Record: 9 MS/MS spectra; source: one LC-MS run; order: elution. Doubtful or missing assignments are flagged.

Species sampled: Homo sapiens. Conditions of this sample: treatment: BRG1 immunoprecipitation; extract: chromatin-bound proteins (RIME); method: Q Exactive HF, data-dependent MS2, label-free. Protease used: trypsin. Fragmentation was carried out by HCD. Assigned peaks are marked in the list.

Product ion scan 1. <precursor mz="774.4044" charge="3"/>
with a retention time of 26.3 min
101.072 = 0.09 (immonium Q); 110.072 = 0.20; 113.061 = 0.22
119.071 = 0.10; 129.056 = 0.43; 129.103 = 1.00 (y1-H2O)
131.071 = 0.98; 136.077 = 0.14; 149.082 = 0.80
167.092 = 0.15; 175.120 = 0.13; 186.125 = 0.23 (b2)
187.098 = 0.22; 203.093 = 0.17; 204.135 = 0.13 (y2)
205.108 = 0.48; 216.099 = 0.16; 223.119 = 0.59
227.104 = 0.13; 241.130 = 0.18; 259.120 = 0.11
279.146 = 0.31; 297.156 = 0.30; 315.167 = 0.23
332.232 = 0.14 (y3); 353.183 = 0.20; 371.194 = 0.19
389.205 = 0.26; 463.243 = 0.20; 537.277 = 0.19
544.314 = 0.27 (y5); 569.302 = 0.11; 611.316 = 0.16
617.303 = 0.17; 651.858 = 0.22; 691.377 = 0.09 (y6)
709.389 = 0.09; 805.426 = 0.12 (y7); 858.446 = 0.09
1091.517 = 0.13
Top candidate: GKPELQTSASQQM(ox)LNFPDKGK with an M+1 precursor [0.85]
Modified residues: oxidation on M13 | Neutral mass: 2320.191 Da (M+1 peak)

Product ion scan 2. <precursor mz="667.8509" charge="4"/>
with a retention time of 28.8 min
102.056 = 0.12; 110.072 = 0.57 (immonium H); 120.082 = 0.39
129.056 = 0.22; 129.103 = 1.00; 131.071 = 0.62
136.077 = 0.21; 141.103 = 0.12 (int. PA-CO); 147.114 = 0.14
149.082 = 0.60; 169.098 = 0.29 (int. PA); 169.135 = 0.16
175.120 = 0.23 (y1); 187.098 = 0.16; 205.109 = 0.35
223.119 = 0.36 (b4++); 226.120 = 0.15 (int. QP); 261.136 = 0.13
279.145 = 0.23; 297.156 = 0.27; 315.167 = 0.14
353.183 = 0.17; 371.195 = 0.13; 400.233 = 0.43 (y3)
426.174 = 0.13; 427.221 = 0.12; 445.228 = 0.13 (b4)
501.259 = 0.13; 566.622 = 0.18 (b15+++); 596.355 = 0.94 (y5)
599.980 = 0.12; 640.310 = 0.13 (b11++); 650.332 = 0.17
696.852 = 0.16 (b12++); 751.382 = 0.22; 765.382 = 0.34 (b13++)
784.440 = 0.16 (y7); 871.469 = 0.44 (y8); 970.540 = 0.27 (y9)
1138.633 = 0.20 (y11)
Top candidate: KAMNQPLNHMNLHPAVSSTPVPQR with an M+1 precursor [0.90]
Modified residues: none | Neutral mass: 2667.374 Da (M+1 peak)

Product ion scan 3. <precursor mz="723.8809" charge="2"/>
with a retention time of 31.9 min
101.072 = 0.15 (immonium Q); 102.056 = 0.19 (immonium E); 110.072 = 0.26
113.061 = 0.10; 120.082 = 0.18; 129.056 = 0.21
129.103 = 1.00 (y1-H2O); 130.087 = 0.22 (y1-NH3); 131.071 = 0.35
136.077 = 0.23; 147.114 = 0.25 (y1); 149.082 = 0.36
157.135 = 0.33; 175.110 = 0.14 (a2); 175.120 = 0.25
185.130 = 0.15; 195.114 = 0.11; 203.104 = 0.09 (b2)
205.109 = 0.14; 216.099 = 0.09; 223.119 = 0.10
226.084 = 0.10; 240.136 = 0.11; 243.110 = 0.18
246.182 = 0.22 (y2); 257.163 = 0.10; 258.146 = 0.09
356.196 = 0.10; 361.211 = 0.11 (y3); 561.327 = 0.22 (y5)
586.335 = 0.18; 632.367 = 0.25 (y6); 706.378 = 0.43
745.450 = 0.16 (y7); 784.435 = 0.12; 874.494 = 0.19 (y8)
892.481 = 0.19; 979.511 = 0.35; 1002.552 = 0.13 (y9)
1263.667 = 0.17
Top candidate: TTNQQEIASLDVK [0.99]
Modified residues: none | Mass error: +7.6 ppm | Neutral mass: 1445.747 Da | Specificity: one end was not made by the enzyme

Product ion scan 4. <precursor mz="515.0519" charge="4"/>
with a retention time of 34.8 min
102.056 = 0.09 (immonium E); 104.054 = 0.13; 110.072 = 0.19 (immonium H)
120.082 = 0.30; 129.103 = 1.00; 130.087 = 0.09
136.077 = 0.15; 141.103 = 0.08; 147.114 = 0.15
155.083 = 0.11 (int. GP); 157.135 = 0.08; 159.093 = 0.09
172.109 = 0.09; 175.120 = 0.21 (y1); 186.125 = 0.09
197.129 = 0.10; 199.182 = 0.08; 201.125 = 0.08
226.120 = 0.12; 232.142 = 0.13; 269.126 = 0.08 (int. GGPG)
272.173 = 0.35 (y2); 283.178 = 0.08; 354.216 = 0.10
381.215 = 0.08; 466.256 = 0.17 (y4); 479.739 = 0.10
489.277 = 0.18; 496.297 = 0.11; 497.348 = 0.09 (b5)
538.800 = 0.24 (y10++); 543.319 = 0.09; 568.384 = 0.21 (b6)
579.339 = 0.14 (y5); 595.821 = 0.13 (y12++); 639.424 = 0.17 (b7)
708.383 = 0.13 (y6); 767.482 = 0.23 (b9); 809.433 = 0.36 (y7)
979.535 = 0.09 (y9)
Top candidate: KVVAVAAAGVGGPGLTELGHPR with an M+1 precursor [0.99]
Modified residues: none | Neutral mass: 2056.178 Da (M+1 peak)

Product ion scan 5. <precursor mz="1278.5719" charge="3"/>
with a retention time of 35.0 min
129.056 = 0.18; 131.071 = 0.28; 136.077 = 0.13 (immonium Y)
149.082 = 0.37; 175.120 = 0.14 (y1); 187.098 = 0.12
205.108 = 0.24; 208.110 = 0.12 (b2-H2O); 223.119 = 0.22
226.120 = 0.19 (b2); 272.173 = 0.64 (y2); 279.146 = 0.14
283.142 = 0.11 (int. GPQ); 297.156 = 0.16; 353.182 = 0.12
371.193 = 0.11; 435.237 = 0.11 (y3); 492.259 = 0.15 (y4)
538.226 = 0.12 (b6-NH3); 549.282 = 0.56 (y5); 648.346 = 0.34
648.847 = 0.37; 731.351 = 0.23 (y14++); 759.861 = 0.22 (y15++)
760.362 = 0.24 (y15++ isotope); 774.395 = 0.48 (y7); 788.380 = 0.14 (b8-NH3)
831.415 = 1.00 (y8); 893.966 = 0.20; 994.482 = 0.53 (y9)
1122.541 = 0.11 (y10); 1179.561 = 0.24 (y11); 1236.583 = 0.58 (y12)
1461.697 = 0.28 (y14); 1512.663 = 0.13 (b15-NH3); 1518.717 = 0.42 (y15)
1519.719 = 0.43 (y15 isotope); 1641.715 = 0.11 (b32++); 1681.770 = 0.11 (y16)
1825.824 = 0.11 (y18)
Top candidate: QPSGGQIHTGMGSYQQNSM(ox)GSYGPQGGQYGPQGGYPR with an M+3 precursor [0.60]; or QPSGGQIHTGM(ox)GSYQQNSMGSYGPQGGQYGPQGGYPR with an M+3 precursor [0.15]
Neutral mass: 3832.694 Da (M+3 peak)

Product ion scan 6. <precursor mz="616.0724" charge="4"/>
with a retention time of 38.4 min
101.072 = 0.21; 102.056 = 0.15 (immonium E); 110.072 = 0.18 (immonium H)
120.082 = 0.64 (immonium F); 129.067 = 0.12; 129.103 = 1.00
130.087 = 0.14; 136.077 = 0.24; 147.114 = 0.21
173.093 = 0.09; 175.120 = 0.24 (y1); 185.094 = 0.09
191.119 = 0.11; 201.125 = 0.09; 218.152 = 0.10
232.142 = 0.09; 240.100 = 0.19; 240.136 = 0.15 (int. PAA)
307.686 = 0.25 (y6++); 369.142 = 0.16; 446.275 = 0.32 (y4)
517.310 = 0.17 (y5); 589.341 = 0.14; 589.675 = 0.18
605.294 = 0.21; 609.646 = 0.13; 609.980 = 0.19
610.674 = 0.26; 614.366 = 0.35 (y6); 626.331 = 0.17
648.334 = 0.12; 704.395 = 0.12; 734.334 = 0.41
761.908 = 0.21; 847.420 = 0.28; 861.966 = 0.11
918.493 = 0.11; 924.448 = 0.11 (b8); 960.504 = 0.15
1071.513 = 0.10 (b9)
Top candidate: KVHDSLEDFPKNSSFNPAALSR with an M+2 precursor [0.85]
Modified residues: none | Neutral mass: 2460.260 Da (M+2 peak)

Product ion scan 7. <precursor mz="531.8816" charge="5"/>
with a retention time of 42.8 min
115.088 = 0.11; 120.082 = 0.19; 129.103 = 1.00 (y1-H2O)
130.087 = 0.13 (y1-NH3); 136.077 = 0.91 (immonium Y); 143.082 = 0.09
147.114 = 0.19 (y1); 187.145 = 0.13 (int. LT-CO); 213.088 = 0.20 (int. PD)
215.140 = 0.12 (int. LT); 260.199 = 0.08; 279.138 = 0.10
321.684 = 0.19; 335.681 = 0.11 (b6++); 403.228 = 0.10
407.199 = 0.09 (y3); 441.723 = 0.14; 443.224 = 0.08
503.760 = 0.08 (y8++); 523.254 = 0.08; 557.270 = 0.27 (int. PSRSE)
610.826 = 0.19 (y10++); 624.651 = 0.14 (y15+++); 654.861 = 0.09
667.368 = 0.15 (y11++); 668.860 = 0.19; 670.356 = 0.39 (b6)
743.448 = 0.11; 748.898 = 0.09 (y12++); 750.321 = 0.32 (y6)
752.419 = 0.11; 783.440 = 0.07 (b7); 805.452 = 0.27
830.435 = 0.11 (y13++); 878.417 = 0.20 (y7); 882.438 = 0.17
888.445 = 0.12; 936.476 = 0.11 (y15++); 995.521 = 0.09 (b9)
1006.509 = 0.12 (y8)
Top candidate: LPSRSELPDYYLTIKKPMDMEK with an M+1 precursor [0.99]
Modified residues: none | Neutral mass: 2654.372 Da (M+1 peak)

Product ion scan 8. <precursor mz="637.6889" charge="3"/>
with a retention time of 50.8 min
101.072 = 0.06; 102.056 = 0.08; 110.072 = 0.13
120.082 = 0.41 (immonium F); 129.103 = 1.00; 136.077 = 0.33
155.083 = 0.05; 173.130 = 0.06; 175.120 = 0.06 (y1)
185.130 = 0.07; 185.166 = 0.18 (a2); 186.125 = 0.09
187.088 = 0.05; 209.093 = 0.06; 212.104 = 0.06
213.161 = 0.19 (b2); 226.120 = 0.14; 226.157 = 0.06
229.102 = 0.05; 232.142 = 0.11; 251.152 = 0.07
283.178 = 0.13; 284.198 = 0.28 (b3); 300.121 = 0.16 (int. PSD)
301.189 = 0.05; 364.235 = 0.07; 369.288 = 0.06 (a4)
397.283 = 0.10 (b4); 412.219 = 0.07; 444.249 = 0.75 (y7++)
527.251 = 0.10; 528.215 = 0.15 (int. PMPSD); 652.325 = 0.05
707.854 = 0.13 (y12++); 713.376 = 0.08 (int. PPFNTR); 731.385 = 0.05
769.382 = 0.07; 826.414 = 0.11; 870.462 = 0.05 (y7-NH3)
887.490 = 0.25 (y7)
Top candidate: LVALVPMPSDPPFNTRR with an M+1 precursor [0.90]
Modified residues: none | Neutral mass: 1910.045 Da (M+1 peak)

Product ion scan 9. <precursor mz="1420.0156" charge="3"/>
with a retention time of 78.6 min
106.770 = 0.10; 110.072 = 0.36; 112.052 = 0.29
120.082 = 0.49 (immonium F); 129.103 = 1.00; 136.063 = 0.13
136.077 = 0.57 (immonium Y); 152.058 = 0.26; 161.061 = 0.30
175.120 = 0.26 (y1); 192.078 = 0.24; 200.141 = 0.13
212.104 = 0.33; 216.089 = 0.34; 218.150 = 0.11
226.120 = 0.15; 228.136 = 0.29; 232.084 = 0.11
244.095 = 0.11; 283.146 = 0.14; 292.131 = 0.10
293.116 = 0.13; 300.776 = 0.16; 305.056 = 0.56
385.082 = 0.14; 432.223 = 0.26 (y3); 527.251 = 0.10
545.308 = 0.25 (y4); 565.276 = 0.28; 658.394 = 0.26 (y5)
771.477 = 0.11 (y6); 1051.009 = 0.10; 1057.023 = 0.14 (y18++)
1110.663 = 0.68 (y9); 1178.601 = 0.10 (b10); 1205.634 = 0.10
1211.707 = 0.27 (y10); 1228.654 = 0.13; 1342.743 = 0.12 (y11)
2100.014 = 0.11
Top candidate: SKLYDEESLLSLTMSQDGFPN(deam)EDGEQMTPELLLLQER with an M+1 precursor [0.70]; or SKLYDEESLLSLTMSQDGFPNEDGEQ(deam)MTPELLLLQER with an M+1 precursor [0.15]
Neutral mass: 4257.025 Da (M+1 peak)